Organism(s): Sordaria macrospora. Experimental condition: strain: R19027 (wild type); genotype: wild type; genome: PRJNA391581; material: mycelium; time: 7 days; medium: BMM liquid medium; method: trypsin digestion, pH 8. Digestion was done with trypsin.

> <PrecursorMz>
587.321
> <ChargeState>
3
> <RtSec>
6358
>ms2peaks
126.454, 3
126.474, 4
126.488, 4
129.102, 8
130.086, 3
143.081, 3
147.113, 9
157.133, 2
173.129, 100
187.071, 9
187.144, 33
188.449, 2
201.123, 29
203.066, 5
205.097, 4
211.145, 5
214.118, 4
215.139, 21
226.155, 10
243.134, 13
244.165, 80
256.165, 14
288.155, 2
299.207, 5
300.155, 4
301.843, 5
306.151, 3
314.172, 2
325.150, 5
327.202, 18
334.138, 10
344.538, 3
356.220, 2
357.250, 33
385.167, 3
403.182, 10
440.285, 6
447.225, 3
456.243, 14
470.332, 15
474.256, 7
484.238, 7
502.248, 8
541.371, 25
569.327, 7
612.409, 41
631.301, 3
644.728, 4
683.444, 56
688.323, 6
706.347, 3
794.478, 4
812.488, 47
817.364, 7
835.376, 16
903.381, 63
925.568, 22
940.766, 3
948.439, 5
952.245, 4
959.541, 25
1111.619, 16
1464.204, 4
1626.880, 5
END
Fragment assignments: y1 +K at 147.11, y2 +P at 244.17, y3 +L at 357.25, y4 +I at 470.33, y5 +A at 541.37, y6 +A at 612.41, y7 +A at 683.44, y8 +E at 812.49, y9 +L at 925.57, b2 +SL at 201.12, b3 +S at 288.16, b4 +D at 403.18, b5 +V at 502.25, b7 +FG at 706.35, b8 +E at 835.38, y1-H2O at 129.10, y1-NH3 at 130.09, y2-H2O at 226.16, y8-H2O at 794.48, b4-H2O at 385.17, b5-H2O at 484.24, b7-H2O at 688.32, b8-H2O at 817.36, a2 at 173.13, a5 at 474.26, internal AA at 143.08, internal GE at 187.07, internal SD at 203.07, internal FG at 205.10, internal LP at 211.15, internal AAA at 214.12, internal EL-CO at 215.14, internal EL at 243.13, internal AAI at 256.17, internal GEL at 300.16, internal LEA at 314.17, internal AAAI at 327.20, internal FGE at 334.14, internal FGEL at 447.23
Putative IDs:
  SLSDVFGELEAAAILPK [near certain, 99%]
PTMs: none
Chemical formula: C80H130N18O26
Calculated mass: 1758.9404 Da
Share of listed intensity explained: 74%
Bonds covered: 14 of 16
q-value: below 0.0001
Source protein: PRISE-like Rossmann-fold domain-containing protein (SMACR_01570, A0A8S8ZZ94)
Species: Sordaria macrospora
Precursor neutral mass: 1758.941 Da
Order taken from the database: S1-L2, F6-G7